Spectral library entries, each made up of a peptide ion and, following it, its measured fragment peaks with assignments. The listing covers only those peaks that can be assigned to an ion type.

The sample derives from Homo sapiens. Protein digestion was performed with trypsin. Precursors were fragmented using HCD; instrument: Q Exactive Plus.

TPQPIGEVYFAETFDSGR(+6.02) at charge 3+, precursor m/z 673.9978
164.113; 19 [y1-NH3],
181.139; 39 [y1],
221.130; 19 [y2-NH3],
325.193; 53 [y3],
440.220; 33 [y4],
587.288; 45 [y5],
688.335; 67 [y6],
723.362; 24 [b7],
799.374; 16 [y7-H2O],
817.383; 100 [y7],
822.433; 89 [b8],
870.411; 13 [y8-H2O],
888.422; 71 [y8],
967.491; 12 [b9-H2O],
985.489; 44 [b9],
1035.483; 17 [y9]
Estimated confidence: very high, 99%

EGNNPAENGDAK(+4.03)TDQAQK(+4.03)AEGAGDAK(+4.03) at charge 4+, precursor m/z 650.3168
204.164; 8 [y2-H2O],
222.176; 63 [y2],
229.094; 8 [internal NN],
283.103; 28 [b3-H2O],
298.141; 14 [internal PAE],
301.115; 9 [b3],
397.147; 17 [b4-H2O],
398.132; 8 [b4-NH3],
415.157; 9 [b4],
427.748; 7 [y9++],
522.282; 19 [y6],
534.295; 18 [y16+++],
629.662; 18 [y19+++],
696.352; 21 [y21+++],
699.361; 14 [y14++],
699.861; 17 [y14++ M+1],
722.360; 33 [y8],
728.703; 100 [y22+++],
800.941; 11 [y16++],
854.484; 14 [y9],
883.364; 9 [b9],
886.960; 7 [y18++],
887.461; 12 [y18++ M+1],
943.987; 15 [y19++],
944.488; 22 [y19++ M+1],
999.489; 8 [y20-H2O++],
1008.501; 10 [y20++],
1044.029; 10 [y21++]
Estimated confidence: very high, 99%

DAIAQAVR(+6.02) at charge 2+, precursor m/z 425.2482
101.071; 5 [immonium Q],
143.118; 3 [internal AV-CO],
157.134; 8 [internal AI-CO],
159.077; 31 [a2],
164.113; 3 [y1-NH3],
171.113; 3 [internal AV],
181.139; 15 [y1],
185.128; 6 [internal AI],
187.071; 26 [b2],
200.104; 5 [internal AQ],
271.142; 4 [internal AQA],
272.161; 2 [a3],
275.675; 2 [y5++],
280.209; 3 [y2],
300.156; 9 [b3],
334.220; 4 [y3-NH3],
351.246; 12 [y3],
461.293; 3 [y4-H2O],
462.280; 4 [y4-NH3],
479.304; 27 [y4],
533.314; 4 [y5-NH3],
550.341; 100 [y5],
663.426; 26 [y6]
Estimated confidence: very high, 99%